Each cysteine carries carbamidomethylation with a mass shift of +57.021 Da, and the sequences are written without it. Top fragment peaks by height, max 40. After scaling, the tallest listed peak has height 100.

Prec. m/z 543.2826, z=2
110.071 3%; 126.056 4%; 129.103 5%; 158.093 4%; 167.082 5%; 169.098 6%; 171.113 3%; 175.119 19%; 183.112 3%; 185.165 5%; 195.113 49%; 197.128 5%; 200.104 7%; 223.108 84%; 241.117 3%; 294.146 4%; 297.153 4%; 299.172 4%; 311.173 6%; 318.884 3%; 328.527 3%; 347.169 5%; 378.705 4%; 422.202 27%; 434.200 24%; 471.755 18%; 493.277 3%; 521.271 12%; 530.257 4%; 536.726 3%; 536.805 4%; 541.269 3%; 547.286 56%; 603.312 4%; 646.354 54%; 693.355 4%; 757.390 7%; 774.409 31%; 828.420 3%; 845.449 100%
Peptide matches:
#1 (+42.01)-TPAQVLSGDR (prob. 99%)
Monoisotopic mass: 1084.5513 Da
Protein: Protein FAM90A1 (FAM90A1, Q86YD7)
Measured neutral mass: 1084.551 Da
Marked peaks:
175.119: y1 +R
347.169: y3 +GD
434.200: y4 +S
547.286: y5 +L
646.354: y6 +V
774.409: y7 +Q
845.449: y8 +A
471.755: y9++ +P
241.117: b2 +(+42.01)-TP
158.093: y1-NH3
530.257: y5-NH3
757.390: y7-NH3
378.705: y7-H2O++
828.420: y8-NH3
223.108: b2-H2O
294.146: b3-H2O
422.202: b4-H2O
521.271: b5-H2O
169.098: int PA
200.104: int AQ
299.172: int AQV

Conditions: Source species: Homo sapiens. The sample was digested using trypsin. Fragmentation | HCD.